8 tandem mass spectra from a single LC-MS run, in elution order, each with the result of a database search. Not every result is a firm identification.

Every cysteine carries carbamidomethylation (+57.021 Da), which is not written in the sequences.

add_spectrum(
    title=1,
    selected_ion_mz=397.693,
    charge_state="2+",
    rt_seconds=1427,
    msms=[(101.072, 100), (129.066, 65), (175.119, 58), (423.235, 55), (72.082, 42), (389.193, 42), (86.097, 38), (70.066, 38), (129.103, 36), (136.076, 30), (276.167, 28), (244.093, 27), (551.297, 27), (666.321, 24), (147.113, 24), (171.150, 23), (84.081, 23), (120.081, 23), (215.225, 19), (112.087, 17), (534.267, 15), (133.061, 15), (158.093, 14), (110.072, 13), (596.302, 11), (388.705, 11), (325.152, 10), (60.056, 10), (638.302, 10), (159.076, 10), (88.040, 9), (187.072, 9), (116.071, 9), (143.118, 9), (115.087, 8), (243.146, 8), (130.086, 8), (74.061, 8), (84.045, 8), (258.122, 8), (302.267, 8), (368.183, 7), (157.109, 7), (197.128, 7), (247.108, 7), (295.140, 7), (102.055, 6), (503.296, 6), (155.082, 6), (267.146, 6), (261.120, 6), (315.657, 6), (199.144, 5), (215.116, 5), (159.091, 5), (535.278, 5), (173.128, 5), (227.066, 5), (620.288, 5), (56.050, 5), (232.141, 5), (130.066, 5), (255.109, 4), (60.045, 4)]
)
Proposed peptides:
1) GADQFTR 0.85
2) another sequence or form 0.15
From protein: Tetrapyrrole-binding protein (GUN4, D7FZN6)
Annotated peaks:
74.061  imm T
84.045  imm Q-NH3
88.040  imm D
101.072  a2
112.087  imm R-NH3
120.081  imm F
129.066  b2
157.109  y1-H2O
158.093  y1-NH3
159.076  internal AD-CO
175.119  y1
187.072  internal AD
244.093  b3
267.146  y4-H2O²⁺
276.167  y2
325.152  y5-NH3²⁺
423.235  y3
534.267  y4-NH3
551.297  y4
666.321  y5

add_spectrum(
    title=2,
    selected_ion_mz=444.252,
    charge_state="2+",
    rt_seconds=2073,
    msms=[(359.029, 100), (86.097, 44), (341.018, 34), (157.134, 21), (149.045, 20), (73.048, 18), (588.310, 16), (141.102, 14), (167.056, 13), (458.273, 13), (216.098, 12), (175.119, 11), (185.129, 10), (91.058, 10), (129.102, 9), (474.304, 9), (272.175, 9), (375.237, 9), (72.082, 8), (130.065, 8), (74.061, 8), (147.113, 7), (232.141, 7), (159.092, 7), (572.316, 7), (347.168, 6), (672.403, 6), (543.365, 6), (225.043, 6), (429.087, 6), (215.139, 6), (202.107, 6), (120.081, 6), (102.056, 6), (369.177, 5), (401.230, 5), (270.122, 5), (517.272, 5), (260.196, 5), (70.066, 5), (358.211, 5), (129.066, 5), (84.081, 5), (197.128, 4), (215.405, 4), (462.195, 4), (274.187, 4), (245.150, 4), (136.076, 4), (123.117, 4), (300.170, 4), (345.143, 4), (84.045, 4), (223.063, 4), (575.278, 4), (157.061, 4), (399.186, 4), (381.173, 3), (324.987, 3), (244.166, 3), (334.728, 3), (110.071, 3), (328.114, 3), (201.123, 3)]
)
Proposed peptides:
1) TNEVAVRV 0.25
2) another sequence or form 0.75
Annotated peaks:
72.082  imm V
74.061  a1
84.045  imm E-H2O
102.056  imm E
216.098  b2
274.187  y2
328.114  b3-NH3
345.143  b3
543.365  y5
672.403  y6

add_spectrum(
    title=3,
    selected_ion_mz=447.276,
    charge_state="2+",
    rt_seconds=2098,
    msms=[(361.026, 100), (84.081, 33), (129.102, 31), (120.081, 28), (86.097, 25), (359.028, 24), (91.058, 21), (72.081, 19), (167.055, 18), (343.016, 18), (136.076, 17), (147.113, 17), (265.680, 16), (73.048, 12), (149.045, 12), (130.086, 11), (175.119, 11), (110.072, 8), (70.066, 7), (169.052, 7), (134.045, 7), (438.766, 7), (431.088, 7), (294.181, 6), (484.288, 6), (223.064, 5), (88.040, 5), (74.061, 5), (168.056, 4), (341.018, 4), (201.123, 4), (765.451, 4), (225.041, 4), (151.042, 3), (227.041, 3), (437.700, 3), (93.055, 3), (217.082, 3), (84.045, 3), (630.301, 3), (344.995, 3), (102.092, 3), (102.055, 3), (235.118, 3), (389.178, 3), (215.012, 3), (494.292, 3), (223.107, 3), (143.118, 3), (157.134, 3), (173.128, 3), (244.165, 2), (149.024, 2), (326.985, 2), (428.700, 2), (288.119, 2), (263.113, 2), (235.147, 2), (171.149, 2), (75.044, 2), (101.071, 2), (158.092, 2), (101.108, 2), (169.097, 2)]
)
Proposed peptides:
1) KGTISLFK 0.65
2) KSISALFK 0.05
3) another sequence or form 0.30
Annotated peaks (top candidate):
74.061  imm T
84.081  imm K-NH3
86.097  imm L/I
101.108  a1
120.081  imm F
129.102  y1-H2O
130.086  y1-NH3
147.113  y1
169.097  b2-NH3
235.147  b5-H2O²⁺
294.181  y2
438.766  parent-NH3²⁺
494.292  y4
765.451  y7

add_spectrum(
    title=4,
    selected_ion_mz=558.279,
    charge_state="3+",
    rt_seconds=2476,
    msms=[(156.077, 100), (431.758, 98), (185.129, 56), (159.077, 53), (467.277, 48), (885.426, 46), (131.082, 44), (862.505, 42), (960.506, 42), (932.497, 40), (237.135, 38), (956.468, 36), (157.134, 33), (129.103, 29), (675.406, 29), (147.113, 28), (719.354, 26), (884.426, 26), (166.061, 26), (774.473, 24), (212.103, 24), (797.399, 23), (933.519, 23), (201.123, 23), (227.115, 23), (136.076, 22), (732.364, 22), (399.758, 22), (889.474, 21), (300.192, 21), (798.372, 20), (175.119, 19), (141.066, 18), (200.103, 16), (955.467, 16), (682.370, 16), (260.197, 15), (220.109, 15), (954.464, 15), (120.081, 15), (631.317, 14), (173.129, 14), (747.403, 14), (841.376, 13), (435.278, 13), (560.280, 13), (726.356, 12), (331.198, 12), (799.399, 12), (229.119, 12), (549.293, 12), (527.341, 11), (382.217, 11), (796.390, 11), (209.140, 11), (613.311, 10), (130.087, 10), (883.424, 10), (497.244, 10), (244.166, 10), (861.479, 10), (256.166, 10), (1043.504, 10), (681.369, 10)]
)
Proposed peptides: no reliable match

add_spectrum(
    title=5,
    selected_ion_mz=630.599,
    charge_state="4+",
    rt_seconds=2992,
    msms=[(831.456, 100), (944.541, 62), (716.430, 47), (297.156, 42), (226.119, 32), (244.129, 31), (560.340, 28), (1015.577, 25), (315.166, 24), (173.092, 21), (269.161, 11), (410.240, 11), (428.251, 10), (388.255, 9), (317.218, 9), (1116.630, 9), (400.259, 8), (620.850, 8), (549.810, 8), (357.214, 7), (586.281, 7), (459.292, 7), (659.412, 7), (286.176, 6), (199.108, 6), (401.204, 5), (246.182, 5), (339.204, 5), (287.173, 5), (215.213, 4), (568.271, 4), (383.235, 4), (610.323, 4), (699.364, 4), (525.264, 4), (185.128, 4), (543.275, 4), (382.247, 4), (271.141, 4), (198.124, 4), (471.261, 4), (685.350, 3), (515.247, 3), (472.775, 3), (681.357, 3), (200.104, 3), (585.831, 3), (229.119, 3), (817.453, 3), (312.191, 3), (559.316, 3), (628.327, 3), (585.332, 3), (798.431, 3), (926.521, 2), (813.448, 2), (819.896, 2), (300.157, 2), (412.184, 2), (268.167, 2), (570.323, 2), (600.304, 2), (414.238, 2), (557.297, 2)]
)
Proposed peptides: unidentified
Several fragments fit a peptide of similar m/z: AATALDGVTAAAVK, 2+, precursor 629.85. Ions: b3 244.129, y2 246.182, b4 315.166, y3 317.218, y4 388.255, b5 428.251, y5 459.292, b6 543.275, y6 560.340, y7 659.412, b8 699.364, y8 716.430, y9 831.456, y10 944.541, y11 1015.577, y12 1116.630

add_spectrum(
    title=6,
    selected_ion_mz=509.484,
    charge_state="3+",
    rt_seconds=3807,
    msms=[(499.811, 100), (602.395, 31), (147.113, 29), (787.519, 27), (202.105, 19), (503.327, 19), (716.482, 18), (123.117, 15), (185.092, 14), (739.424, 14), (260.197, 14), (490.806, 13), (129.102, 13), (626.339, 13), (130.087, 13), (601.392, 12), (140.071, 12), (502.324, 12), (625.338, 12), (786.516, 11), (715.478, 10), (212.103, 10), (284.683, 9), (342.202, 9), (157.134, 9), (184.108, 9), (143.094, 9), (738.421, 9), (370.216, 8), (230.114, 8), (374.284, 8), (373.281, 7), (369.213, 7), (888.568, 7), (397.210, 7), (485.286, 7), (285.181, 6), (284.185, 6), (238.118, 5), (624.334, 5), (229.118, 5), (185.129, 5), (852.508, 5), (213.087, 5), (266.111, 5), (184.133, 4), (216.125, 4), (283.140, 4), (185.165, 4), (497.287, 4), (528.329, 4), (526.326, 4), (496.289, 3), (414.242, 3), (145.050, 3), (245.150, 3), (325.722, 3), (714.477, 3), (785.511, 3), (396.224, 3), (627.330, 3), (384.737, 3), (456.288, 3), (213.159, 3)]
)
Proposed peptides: no confident match

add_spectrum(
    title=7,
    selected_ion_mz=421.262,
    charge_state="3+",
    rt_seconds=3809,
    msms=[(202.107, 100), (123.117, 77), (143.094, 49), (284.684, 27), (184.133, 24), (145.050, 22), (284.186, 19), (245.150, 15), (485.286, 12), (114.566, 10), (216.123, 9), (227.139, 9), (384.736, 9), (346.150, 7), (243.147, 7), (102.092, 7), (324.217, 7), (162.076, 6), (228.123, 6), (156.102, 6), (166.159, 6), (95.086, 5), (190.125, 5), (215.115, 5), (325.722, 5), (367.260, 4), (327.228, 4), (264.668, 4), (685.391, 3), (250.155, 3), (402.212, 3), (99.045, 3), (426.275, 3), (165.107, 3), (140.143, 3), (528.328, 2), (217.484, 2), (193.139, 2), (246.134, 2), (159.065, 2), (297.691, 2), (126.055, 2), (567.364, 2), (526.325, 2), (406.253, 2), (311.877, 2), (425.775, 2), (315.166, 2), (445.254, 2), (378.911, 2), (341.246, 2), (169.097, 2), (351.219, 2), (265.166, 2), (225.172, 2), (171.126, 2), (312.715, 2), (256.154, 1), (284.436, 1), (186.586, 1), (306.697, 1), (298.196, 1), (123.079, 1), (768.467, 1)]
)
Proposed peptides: unassigned

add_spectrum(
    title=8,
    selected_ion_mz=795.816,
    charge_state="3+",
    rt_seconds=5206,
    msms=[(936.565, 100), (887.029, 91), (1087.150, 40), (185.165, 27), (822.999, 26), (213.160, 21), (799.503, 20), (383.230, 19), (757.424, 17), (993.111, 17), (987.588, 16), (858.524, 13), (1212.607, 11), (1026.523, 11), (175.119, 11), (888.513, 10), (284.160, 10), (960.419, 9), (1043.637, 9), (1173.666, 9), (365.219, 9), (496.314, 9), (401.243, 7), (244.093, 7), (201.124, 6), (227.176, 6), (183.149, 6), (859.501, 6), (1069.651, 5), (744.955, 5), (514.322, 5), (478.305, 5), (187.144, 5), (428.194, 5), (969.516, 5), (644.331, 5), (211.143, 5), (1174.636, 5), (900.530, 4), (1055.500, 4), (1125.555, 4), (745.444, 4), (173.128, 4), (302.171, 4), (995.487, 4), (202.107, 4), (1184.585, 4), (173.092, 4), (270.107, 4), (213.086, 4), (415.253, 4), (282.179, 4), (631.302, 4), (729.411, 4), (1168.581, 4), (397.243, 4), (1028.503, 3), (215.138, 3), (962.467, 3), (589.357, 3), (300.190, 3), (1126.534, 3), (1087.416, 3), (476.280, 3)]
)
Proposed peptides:
1) LVSTIVGAGVNLGPVRVPLPLTGR 0.90
From protein: Plastid lipid-associated protein/fibrillin conserved domain-containing protein (Esi_0026_0121, D8LJM8)
Annotated peaks:
175.119  y1
183.149  internal PL-CO
185.165  a2
187.144  internal TI-CO
211.143  internal PL
213.160  b2
215.138  internal TI
282.179  b3-H2O
284.160  internal STI-H2O
300.190  b3
302.171  internal STI
383.230  b4-H2O
401.243  b4
496.314  b5-H2O
514.322  b5
744.955  y14²⁺
822.999  y16²⁺
858.524  y17²⁺
887.029  y18²⁺
936.565  y19²⁺
993.111  y20²⁺
1043.637  y21²⁺
1087.150  y22²⁺

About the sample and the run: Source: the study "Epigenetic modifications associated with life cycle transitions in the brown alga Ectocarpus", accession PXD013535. Sample species: Ectocarpus siliculosus. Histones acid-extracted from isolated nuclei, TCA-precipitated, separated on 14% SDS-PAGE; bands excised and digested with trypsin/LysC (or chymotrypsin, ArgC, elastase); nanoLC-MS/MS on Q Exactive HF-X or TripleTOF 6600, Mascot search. Sample conditions: strain: Ec32; material: histones from isolated nuclei; extract: acid-extracted histones, SDS-PAGE gel band, protease digest. Digestion protease: trypsin. Spectra were acquired by HCD fragmentation; the instrument was Q Exactive HF-X.